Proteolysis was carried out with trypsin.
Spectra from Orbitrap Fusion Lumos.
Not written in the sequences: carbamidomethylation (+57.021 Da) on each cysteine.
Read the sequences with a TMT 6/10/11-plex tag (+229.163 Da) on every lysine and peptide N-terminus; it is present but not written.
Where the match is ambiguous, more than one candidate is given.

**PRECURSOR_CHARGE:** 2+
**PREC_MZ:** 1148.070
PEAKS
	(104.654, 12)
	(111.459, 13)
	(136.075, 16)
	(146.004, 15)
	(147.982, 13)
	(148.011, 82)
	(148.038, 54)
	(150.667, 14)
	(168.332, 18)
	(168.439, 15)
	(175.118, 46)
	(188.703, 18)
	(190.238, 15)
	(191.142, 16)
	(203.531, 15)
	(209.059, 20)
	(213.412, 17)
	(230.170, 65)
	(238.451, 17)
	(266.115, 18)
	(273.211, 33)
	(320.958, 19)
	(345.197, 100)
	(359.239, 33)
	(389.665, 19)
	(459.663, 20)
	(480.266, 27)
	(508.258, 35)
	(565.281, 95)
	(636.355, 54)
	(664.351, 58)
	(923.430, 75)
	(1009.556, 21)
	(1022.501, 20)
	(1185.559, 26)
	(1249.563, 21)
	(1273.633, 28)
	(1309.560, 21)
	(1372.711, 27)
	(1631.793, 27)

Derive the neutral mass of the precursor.
Taking the proton mass 1.00728 off the m/z and then multiplying by 2 gives 2294.125 Da.

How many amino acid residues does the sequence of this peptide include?
19 residues long.

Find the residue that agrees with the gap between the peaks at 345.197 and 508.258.
The peaks are 163.061 apart, matching tyrosine (Y) with residue mass 163.063.

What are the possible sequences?
DYGVGSDVYSVTSFTELAR (99%)

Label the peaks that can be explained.
175.118,y1
359.239,y3
1273.633,y11
1372.711,y12
1631.793,y15
345.197,b1
508.258,b2
565.281,b3
664.351,b4
923.430,b7
1022.501,b8
1185.559,b9
480.266,a2
636.355,a4
136.075,immonium Y
230.170,intact tag

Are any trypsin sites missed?
Zero.